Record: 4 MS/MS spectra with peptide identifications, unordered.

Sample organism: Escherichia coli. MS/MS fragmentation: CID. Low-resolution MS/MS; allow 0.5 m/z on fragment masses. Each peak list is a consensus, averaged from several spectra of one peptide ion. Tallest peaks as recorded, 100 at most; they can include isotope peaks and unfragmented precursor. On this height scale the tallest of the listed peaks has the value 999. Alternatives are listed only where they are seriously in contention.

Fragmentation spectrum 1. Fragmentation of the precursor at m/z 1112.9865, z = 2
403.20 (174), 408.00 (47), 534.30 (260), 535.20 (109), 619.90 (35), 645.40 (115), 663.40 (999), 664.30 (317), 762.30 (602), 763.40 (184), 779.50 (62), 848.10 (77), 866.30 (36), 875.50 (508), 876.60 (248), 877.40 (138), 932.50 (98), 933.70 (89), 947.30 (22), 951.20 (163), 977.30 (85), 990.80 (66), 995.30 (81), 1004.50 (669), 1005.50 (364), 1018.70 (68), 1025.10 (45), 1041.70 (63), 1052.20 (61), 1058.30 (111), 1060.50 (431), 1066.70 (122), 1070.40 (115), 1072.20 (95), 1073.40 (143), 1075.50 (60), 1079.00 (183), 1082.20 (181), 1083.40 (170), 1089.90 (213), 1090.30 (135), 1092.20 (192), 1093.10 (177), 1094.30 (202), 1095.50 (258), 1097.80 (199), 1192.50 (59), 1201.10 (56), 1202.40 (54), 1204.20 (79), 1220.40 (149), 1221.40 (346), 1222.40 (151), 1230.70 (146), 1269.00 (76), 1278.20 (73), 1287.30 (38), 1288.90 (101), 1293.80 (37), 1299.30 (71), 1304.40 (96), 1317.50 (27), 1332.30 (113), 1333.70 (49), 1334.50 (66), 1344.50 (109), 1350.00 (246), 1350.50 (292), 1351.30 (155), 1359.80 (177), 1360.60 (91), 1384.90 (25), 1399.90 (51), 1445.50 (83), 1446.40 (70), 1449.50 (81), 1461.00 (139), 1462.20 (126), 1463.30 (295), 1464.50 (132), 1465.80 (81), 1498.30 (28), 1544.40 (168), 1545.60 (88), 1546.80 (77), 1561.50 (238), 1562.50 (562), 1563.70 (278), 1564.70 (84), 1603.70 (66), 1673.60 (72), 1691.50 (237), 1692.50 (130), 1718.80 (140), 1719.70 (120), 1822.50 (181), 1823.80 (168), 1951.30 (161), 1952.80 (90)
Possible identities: {"(ac)-CDM(ox)VDDEELLELVEMEVR": "99%"}
What each peak is: 403.20 y(3), 408.00 b(3), 534.30 y(4), 535.20 y(4) iso1, 663.40 y(5), 664.30 y(5) iso1, 762.30 y(6), 763.40 y(6) iso1, 848.10 b(7)-H2O, 866.30 b(7), 875.50 y(7), 876.60 y(7) iso1, 977.30 b(8)-H2O, 995.30 b(8), 1004.50 y(8), 1005.50 y(8) iso1, 1090.30 b(9)-H2O, 1221.40 b(10), 1222.40 b(10) iso1, 1230.70 y(10), 1350.50 b(11), 1351.30 b(11) iso1, 1359.80 y(11), 1445.50 b(12)-H2O, 1446.40 b(12)-H2O iso1, 1562.50 b(13), 1563.70 b(13) iso1, 1603.70 y(13), 1673.60 b(14)-H2O, 1691.50 b(14), 1692.50 b(14) iso1, 1718.80 y(14), 1719.70 y(14) iso1

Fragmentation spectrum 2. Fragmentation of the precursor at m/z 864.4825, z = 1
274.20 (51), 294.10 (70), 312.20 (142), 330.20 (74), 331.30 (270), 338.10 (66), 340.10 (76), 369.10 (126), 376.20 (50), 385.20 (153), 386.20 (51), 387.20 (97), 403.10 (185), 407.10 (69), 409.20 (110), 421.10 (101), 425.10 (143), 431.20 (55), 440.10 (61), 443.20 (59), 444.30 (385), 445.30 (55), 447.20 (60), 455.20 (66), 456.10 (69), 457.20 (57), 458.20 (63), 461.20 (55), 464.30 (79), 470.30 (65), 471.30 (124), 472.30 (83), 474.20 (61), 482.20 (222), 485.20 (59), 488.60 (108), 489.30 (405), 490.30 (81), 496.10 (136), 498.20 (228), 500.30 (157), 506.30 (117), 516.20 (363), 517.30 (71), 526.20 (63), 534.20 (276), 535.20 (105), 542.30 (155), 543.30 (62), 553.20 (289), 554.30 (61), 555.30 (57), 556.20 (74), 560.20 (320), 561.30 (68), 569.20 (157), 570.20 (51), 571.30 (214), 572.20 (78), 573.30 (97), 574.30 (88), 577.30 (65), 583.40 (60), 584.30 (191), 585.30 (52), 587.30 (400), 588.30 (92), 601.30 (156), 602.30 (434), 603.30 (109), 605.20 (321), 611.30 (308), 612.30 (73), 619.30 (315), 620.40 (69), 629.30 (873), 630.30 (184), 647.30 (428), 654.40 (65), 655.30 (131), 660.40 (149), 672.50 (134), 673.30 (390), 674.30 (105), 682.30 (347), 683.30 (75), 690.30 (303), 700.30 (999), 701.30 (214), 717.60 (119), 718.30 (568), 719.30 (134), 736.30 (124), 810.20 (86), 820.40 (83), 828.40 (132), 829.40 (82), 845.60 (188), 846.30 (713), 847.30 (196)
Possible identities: {"FGSELLAK": "99%"}
What each peak is: 331.30 y(3), 403.10 b(4)-H2O, 421.10 b(4), 444.30 y(4), 445.30 y(4) iso1, 516.20 b(5)-H2O, 517.30 b(5)-H2O iso1, 534.20 b(5), 535.20 b(5) iso1, 573.30 y(5), 619.30 a(6), 629.30 b(6)-H2O, 630.30 b(6)-H2O iso1, 647.30 b(6), 660.40 y(6), 690.30 a(7), 700.30 b(7)-H2O, 701.30 b(7)-H2O iso1, 718.30 b(7), 719.30 b(7) iso1

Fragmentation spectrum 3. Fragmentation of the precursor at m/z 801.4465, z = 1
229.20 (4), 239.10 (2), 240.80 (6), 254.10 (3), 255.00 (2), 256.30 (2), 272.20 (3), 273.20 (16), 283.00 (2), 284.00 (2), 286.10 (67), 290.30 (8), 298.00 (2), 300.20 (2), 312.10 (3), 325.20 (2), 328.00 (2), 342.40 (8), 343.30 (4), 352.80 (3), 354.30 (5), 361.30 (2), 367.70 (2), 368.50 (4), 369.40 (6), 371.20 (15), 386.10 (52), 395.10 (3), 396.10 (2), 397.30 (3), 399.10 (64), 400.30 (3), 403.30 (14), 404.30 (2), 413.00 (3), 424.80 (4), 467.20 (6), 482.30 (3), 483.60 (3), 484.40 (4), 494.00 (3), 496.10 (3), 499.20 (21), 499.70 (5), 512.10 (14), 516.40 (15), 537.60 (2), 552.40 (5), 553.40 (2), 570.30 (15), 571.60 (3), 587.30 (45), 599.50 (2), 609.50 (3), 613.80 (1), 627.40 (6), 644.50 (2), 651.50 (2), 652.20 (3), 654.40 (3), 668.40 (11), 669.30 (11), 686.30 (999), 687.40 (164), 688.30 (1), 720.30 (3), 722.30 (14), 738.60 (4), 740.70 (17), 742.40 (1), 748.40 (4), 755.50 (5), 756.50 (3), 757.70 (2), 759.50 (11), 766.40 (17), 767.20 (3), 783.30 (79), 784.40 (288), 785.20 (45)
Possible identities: {"DVAIIDR": "99%"}
What each peak is: 399.10 b(4), 400.30 b(4) iso1, 587.30 y(5), 686.30 y(6), 687.40 y(6) iso1, 783.30 prec-H2O, 784.40 prec-NH3

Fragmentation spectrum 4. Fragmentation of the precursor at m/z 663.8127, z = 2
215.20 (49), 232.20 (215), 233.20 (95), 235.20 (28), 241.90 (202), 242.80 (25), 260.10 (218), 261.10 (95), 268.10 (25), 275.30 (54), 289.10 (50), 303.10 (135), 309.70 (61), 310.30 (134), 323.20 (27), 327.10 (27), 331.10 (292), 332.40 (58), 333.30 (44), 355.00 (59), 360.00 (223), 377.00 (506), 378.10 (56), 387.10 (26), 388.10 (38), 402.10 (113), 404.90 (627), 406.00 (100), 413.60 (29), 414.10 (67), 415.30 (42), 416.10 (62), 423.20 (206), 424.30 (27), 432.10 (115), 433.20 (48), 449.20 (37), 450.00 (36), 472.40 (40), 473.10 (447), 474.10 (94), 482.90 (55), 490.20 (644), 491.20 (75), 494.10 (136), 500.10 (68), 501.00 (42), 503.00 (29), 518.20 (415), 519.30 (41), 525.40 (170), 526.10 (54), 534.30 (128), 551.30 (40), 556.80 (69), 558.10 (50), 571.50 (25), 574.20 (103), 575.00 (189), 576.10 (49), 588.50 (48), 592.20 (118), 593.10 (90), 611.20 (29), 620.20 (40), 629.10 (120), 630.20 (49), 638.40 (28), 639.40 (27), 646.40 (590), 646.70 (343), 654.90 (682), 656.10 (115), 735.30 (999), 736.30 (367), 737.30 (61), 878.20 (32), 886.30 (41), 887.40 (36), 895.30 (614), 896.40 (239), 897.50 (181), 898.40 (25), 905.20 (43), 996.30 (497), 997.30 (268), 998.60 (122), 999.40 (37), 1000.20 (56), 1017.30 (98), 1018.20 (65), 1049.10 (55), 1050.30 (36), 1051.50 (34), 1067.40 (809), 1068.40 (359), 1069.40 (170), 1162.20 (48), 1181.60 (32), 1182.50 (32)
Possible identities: {"C(cam)VATC(cam)PSGAIYK": "99%"}
What each peak is: 241.90 b(2)-H2O, 260.10 b(2), 303.10 a(3), 331.10 b(3), 414.10 b(4)-H2O, 423.20 y(3), 424.30 y(3) iso1, 432.10 b(4), 494.10 y(4), 525.40 y(10)-H2O 2+, 534.30 y(10) 2+ or y(5)-NH3, 551.30 y(5), 574.20 b(5)-H2O, 592.20 b(5), 620.20 y(6)-H2O, 654.90 prec-H2O 2+, 735.30 y(7), 736.30 y(7) iso1, 886.30 b(9)-H2O, 895.30 y(8), 896.40 y(8) iso1, 996.30 y(9), 997.30 y(9) iso1, 1017.30 b(10), 1018.20 b(10) iso1, 1067.40 y(10), 1068.40 y(10) iso1